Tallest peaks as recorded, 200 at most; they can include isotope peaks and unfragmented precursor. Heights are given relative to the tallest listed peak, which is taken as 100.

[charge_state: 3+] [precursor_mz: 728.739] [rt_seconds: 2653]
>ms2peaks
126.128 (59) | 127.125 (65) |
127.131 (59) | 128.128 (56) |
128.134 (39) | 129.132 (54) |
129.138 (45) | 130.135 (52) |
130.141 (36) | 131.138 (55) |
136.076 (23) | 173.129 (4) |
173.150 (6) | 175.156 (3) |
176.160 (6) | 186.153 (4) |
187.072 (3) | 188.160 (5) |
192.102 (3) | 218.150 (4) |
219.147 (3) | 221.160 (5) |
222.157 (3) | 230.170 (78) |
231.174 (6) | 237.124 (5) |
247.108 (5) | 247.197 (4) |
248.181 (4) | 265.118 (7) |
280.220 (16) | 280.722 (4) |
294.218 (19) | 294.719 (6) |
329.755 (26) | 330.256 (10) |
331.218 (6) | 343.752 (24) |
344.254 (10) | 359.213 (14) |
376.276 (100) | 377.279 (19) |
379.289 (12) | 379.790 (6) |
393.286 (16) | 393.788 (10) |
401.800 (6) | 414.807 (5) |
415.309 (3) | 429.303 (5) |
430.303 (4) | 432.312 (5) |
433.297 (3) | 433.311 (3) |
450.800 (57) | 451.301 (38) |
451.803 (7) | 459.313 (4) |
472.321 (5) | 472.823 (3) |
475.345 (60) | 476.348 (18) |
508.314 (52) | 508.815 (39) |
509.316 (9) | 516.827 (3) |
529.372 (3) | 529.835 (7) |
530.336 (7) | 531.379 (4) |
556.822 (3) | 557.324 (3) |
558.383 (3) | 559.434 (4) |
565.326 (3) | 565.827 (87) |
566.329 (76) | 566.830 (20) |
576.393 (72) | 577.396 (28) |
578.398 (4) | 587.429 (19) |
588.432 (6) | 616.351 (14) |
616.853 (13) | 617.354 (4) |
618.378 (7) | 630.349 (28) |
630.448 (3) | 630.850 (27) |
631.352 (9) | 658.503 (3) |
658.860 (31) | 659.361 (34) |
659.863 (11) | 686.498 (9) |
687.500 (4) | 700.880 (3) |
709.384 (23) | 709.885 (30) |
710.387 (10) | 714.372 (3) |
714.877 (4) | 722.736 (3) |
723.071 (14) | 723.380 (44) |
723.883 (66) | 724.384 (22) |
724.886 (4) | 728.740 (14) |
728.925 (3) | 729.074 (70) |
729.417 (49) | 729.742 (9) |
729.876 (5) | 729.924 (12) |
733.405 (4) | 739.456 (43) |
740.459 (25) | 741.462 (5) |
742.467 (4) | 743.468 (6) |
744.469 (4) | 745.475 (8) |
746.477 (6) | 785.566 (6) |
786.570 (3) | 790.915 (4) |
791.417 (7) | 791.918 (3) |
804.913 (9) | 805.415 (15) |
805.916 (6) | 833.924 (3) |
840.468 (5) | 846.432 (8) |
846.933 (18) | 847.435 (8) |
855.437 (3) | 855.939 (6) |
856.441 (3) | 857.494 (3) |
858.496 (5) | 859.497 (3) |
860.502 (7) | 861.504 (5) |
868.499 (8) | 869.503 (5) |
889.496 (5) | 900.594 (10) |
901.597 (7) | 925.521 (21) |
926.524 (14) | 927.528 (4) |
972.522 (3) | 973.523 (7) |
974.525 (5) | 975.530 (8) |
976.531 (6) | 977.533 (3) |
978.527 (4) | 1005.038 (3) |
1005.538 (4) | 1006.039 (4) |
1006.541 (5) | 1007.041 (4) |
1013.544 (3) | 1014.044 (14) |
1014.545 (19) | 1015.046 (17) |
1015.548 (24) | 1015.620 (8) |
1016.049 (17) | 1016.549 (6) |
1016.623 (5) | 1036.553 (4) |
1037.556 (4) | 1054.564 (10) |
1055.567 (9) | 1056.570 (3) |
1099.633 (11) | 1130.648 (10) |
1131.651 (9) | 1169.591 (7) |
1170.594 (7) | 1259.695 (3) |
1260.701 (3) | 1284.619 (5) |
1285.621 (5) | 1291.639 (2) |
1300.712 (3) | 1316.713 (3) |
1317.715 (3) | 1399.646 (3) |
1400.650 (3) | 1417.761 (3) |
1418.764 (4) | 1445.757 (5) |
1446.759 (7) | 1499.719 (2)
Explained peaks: 376.28 is y(1); 475.35 is y(2); 576.39 is y(3); 739.46 is y(4); 868.50 is y(5); 925.52 is y(6); 1054.56 is y(7); 1169.59 is y(8); 1284.62 is y(9); 1399.65 is y(10); 587.43 is b(1); 294.22 is b(1)++; 686.50 is b(2); 343.75 is b(2)++; 785.57 is b(3); 393.29 is b(3)++; 900.59 is b(4); 450.80 is b(4)++; 1015.62 is b(5); 508.31 is b(5)++; 1130.65 is b(6); 565.83 is b(6)++; 1259.70 is b(7); 630.35 is b(7)++; 1316.71 is b(8); 658.86 is b(8)++; 1445.76 is b(9); 723.38 is b(9)++; 804.91 is b(10)++; 855.44 is b(11)++; 558.38 is y(3)-H2O; 1036.55 is y(7)-H2O; 556.82 is b(6)-H2O++; 714.37 is b(9)-H2O++; 846.43 is b(11)-H2O++; 559.43 is a(1); 658.50 is a(2); 1417.76 is a(9); 722.74 is prec-H2O+++; 723.07 is prec-NH3+++; 728.74 is prec+++; 187.07 is internal-EG; 237.12 is internal-YT-CO; 247.11 is internal-YT-H2O; 265.12 is internal-YT; 136.08 is imm Y; 230.17 is cleaved tag; 126.13 is reporter ion; 127.13 is reporter ion; 127.13 is reporter ion; 128.13 is reporter ion; 128.13 is reporter ion; 129.13 is reporter ion; 129.14 is reporter ion; 130.14 is reporter ion; 130.14 is reporter ion; 131.14 is reporter ion; 231.17 is cleaved tag isotope; 294.72 is b(1)++ isotope; 344.25 is b(2)++ isotope; 377.28 is y(1) isotope; 393.79 is b(3)++ isotope; 451.30 is b(4)++ isotope; 451.80 is b(4)++ 2nd isotope; 476.35 is y(2) isotope; 508.82 is b(5)++ isotope; 509.32 is b(5)++ 2nd isotope; 557.32 is b(6)-H2O++ isotope; 566.33 is b(6)++ isotope; 566.83 is b(6)++ 2nd isotope; 577.40 is y(3) isotope; 578.40 is y(3) 2nd isotope; 588.43 is b(1) isotope; 630.85 is b(7)++ isotope; 631.35 is b(7)++ 2nd isotope; 659.36 is b(8)++ isotope; 659.86 is b(8)++ 2nd isotope; 687.50 is b(2) isotope; 714.88 is b(9)-H2O++ isotope; 723.88 is b(9)++ isotope; 724.38 is b(9)++ 2nd isotope; 724.89 is b(9)++ 3rd isotope; 740.46 is y(4) isotope; 741.46 is y(4) 2nd isotope; 742.47 is y(4) 3rd isotope; 786.57 is b(3) isotope; 805.42 is b(10)++ isotope; 805.92 is b(10)++ 2nd isotope; 869.50 is y(5) isotope; 901.60 is b(4) isotope; 926.52 is y(6) isotope; 927.53 is y(6) 2nd isotope; 1016.62 is b(5) isotope; 1037.56 is y(7)-H2O isotope; 1055.57 is y(7) isotope; 1056.57 is y(7) 2nd isotope; 1131.65 is b(6) isotope; 1170.59 is y(8) isotope; 1260.70 is b(7) isotope; 1285.62 is y(9) isotope; 1317.72 is b(8) isotope; 1400.65 is y(10) isotope; 1418.76 is a(9) isotope; 1446.76 is b(9) isotope
First choice: (+229.16)-K(+229.16)VVDDDEGEYTVK(+229.16) [99%]
Modified residues: a TMT 6/10/11-plex tag on the N-terminus, a TMT 6/10/11-plex tag on K1 and a TMT 6/10/11-plex tag on K13
Molecular formula: C88[13C]12H161N18[15N]3O32
Share of listed intensity explained: 73%
Backbone bonds with an ion: 12 of 12
Organism: Drosophila melanogaster
Precursor neutral mass: 2183.195 Da
Likely interfering peptide: (+229.16)-EPLGVDANGK(+229.16) (2+), giving 433.30 is y(2); 618.38 is y(4); 733.41 is y(5); 840.47 is b(6); 889.50 is y(7); 1099.63 is y(9)

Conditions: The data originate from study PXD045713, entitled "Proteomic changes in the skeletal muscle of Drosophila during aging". Sample origin: Drosophila melanogaster. Recorded for this sample: run type: fraction series; strain: w1118; material: thorax (skeletal muscle), male; mixed conditions: age 1 week and 8 weeks; fraction: 9. Digestion protease: trypsin. Run on Orbitrap Fusion, fragmented with HCD.